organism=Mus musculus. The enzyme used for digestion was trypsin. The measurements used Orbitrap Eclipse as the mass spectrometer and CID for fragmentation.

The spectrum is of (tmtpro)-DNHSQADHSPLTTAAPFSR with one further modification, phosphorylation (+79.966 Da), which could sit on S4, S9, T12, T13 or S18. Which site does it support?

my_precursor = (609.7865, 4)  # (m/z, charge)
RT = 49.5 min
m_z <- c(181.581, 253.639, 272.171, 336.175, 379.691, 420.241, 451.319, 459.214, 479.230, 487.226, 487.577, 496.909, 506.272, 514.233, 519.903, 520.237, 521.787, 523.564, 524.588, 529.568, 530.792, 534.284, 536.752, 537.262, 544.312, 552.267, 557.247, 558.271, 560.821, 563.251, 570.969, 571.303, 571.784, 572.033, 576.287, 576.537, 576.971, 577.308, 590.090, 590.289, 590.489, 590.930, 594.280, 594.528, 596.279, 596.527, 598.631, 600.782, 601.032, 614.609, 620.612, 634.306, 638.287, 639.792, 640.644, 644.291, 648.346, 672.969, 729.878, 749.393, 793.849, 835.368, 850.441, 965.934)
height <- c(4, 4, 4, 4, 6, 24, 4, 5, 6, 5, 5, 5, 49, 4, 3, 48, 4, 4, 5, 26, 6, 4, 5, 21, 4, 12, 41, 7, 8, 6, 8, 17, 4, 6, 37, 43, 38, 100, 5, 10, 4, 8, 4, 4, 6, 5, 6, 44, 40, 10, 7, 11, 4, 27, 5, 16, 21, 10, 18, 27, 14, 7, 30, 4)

b11+++ at 529.568, b11++ at 793.849 and y8+ at 850.441 can be matched with the modification on S9, but not with it on T12. Ion(s) b11+++ at 529.568, y7+ at 749.393 and y8+ at 850.441: match for S9, no match for T13. There is a fit between b4++ at 379.691 and b7++ at 536.752 and S9, and none between b4++ at 379.691 and b7++ at 536.752 and S4. The modification resides on S9; written in full, (tmtpro)-DNHSQADHS(ph)PLTTAAPFSR.

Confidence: 0.95
Peak annotations: 253.64: y4++, 336.18: b3++, 379.69: b4++, 420.24: b1+, 506.27: y4+, 521.79: y10-H2O++, 529.57: b11+++, 530.79: y10++, 534.28: b2+, 536.75: b7++, 563.25: b12+++, 577.31: y5+, 596.28: b8-H2O++, 620.61: b14+++, 639.79: b9-H3PO4++, 644.29: b15+++, 648.35: y6+, 672.97: y18+++, 749.39: y7+, 793.85: b11++, 835.37: b12-H2O++, 850.44: y8+, 965.93: b15++